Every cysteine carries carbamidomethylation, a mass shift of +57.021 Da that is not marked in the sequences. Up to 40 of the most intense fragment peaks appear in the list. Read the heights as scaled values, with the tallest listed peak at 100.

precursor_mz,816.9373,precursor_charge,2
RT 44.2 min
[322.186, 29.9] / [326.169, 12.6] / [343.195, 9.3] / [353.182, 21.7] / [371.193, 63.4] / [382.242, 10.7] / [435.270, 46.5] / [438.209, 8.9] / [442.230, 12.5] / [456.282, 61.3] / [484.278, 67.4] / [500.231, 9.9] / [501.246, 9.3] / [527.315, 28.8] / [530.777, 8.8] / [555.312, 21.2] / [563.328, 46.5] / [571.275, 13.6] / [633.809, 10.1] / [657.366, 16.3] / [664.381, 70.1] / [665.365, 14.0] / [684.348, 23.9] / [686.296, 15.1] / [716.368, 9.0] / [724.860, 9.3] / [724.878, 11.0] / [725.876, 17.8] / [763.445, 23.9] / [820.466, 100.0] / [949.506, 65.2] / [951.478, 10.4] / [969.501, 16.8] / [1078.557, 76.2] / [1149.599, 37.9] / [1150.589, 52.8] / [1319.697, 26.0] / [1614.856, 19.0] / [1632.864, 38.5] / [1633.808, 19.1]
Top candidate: ALEGLAEEGVTQLFR
Posterior probability: 0.99
Monoisotopic mass: 1631.8519 Da | Protein's organism: Caulobacter vibrioides | Neutral mass: 1631.860 Da | Order not shown by the fragments: A1-L2, F14-R15
Peak labels:
ion	m/z
y7	820.47
y9	1078.56
y5	664.38
b5	484.28
y8	949.51
b4	371.19
a5	456.28
y3	435.27
y4	563.33
precursor	1632.86
y10	1149.60
y2	322.19
a6	527.32
y12	1319.70
b7	684.35
y6	763.45
b4-H2O	353.18
b6	555.31
b10	969.50
y13^2	724.88
b10-H2O	951.48
y13-NH3^2	716.37
y9-H2O^2	530.78

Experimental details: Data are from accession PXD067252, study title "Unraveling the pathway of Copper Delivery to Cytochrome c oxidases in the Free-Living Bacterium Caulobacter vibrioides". This one is from Caulobacter vibrioides NA1000. Recorded for this sample: strain: NA1000; material: whole cells. Protease: trypsin. For these measurements the instrument was timsTOF Pro.